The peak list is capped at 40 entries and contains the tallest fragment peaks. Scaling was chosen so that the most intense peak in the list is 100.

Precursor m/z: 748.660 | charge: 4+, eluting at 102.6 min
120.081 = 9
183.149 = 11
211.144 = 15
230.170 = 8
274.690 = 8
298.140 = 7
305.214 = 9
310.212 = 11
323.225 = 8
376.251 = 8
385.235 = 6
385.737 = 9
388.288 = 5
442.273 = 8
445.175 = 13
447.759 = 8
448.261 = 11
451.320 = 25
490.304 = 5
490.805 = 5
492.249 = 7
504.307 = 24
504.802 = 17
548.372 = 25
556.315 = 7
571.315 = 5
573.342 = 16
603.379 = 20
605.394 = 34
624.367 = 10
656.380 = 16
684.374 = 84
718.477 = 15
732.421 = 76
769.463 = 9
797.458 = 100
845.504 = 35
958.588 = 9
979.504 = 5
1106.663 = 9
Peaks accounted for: y1 +K[TMTpro] (451.32); y2 +P (548.37); y2²⁺ (274.69); y3 +G (605.39); y4 +L (718.48); b1 +[TMTpro]-A (376.25); b2 +Q (504.31); b3 +V (603.38); b4 +E (732.42); b5 +I (845.50); b6 +I (958.59); EPA internal (298.14); PAEM[Oxidation] internal (445.18); intact tag (305.21)
Assignment: [TMTpro]-AQVEIITDGEEPAEM[Oxidation]IQVLGPK[TMTpro] - likely or [TMTpro]-AQVEIITDGEEP[Oxidation]AEMIQVLGPK[TMTpro] - unlikely
The site of the modification is ambiguous.
Source protein: Macrophage-capping protein (Capg, P24452)

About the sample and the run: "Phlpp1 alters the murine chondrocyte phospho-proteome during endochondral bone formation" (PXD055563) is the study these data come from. Species of origin: Mus musculus. The sample: material: chondrocytes; extract: total protein (unenriched); fraction: 08. Proteolysis was carried out with trypsin. Instrument: Orbitrap Fusion Lumos.